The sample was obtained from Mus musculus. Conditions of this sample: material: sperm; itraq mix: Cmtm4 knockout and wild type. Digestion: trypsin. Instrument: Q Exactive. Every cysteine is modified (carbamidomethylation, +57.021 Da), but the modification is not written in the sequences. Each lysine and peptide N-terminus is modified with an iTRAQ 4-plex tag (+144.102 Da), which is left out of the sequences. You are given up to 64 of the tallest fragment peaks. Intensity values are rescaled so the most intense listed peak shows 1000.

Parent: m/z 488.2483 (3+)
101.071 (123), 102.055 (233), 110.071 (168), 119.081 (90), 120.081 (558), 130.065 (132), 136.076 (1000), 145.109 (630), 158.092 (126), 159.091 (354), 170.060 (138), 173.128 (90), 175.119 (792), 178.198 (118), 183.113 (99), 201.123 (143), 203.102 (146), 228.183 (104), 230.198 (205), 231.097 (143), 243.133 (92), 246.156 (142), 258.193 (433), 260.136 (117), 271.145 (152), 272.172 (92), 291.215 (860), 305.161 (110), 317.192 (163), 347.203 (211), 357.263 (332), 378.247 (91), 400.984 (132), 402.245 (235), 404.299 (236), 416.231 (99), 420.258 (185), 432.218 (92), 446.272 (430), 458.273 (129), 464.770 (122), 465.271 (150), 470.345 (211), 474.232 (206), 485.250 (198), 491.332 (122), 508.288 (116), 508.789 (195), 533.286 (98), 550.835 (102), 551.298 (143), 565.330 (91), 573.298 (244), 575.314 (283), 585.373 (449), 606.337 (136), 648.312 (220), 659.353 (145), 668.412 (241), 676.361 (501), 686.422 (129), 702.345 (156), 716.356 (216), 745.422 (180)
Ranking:
* VVDDEIYYFR	99%
Modifications: only the fixed ones; Formula: C66[13C]3H99N14[15N]O20; Calculated mass: 1461.7262 Da; Precursor error: -2.1 ppm; Explained intensity: 31%; Bond coverage: 6 of 9; Source protein: Protein polybromo-1 (Pbrm1, Q8BSQ9); Neutral mass: 1461.723 Da
Peak annotations:
mz,ion
175.119,y1
485.250,y3
243.133,y3^2+
648.312,y4
458.273,b3
573.298,b4
702.345,b5
158.092,y1-NH3
305.161,y2-NH3
102.055,imm(E)
120.081,imm(F)
136.076,imm(Y)
145.109,tag ion